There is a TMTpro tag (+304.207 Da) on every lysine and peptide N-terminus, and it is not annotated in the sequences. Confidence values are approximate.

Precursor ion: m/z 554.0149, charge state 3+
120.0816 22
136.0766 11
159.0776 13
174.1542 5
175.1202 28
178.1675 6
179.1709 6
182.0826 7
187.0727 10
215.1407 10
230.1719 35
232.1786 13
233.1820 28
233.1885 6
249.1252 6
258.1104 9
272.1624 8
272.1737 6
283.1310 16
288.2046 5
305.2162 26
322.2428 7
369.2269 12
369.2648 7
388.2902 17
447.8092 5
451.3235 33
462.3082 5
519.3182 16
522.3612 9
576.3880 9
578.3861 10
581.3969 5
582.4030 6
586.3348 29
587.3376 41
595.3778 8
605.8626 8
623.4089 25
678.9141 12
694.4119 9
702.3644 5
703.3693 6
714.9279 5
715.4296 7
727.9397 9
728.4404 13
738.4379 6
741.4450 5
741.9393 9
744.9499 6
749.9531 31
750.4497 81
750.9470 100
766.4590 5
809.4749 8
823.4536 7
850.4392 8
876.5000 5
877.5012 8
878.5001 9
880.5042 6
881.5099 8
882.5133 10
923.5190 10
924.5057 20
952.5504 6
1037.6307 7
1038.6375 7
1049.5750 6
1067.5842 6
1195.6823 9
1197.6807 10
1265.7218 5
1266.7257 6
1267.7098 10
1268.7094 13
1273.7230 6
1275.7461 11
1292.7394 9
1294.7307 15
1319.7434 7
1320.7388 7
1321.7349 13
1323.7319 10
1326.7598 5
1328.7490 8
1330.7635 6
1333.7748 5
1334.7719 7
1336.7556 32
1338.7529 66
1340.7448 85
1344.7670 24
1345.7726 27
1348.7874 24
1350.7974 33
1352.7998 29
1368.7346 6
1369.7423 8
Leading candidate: KNADTAK - 90%
Modifications: only the fixed ones | Theoretical neutral mass: 1659.0137 Da | Mass error: +5.5 ppm | Explained intensity: 10% | Backbone bonds with an ion: 6 of 6 | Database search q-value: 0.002 | From protein: Huntingtin-interacting protein 1-related protein (Hip1r, Q9JKY5) | Observed mass: 1659.023 Da | Order not shown by the fragments: none
Peaks accounted for:
451.3235,y(1)
305.2162,tag ion
623.4089,y(3)
519.3182,b(4)++
923.5190,y(6)
522.3612,y(2)
809.4749,y(5)
1038.6375,b(4) 13C
1037.6307,b(4)
369.2648,b(1)++
738.4379,y(4)

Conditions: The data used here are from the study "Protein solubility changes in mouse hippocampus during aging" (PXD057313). The sample analysed here came from Mus musculus. Enzymatic digestion was performed using trypsin. Recorded with HCD fragmentation (instrument: Orbitrap Exploris 480).